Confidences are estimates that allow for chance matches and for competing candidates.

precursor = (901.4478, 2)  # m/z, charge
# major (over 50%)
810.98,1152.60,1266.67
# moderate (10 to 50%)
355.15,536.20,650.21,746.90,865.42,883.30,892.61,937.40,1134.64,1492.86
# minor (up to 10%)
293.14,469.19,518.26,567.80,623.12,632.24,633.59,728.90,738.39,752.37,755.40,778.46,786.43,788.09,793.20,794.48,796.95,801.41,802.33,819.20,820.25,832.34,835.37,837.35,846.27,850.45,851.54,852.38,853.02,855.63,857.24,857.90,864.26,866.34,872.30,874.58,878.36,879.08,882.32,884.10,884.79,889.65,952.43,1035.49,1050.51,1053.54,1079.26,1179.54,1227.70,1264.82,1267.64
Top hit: [+229.1629]-HGAGAEISTVNPEQY, 0.99
Calculated monoisotopic mass: 1800.8845 Da
Share of listed intensity explained: 69%
Bonds covered: 9 of 14
Specificity: one end was not made by the enzyme
Residues the ladder does not order: H1-A5, P12-E13
Identified fragments:
| m/z | ion |
|---|---|
| 293.14 | y2-NH3 |
| 518.26 | y4-H2O or b9-H2O^2 |
| 536.20 | y4 |
| 632.24 | y5-H2O |
| 650.21 | y5 |
| 746.90 | b13^2 |
| 752.37 | b6 |
| 810.98 | b14^2 |
| 832.34 | y7-H2O |
| 850.45 | y7 |
| 851.54 | y7 isotope |
| 865.42 | b7 |
| 866.34 | b7 isotope |
| 892.61 | precursor-H2O^2 |
| 937.40 | y8 |
| 952.43 | b8 |
| 1035.49 | b9-H2O |
| 1050.51 | y9 |
| 1053.54 | b9 |
| 1134.64 | b10-H2O |
| 1152.60 | b10 |
| 1179.54 | y10 |
| 1266.67 | b11 |
| 1267.64 | b11 isotope |
| 1492.86 | b13 |

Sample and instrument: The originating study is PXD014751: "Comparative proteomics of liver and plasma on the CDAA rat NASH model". Sample origin: Rattus norvegicus. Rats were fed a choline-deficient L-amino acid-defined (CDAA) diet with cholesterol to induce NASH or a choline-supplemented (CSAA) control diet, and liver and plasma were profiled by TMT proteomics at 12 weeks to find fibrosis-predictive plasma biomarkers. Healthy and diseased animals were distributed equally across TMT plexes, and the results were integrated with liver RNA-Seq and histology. Liver homogenised, or plasma depleted of six abundant proteins; SDS denaturation, TCEP/iodoacetamide, acetone precipitation, trypsin/LysC digest, TMT labelling, high-pH reversed-phase fractionation into 8 fractions; nanoLC C18 75 cm, Orbitrap Fusion Lumos SPS-MS3. Sample conditions: strain: Han Wistar (RjHan:WI); time: 12 weeks on diet; diet: CDAA and CSAA animals mixed in one TMT plex. Proteins were digested with trypsin. Recorded with CID fragmentation (instrument: Orbitrap Fusion Lumos). Fragments were measured at unit resolution, so match them within 0.5 m/z.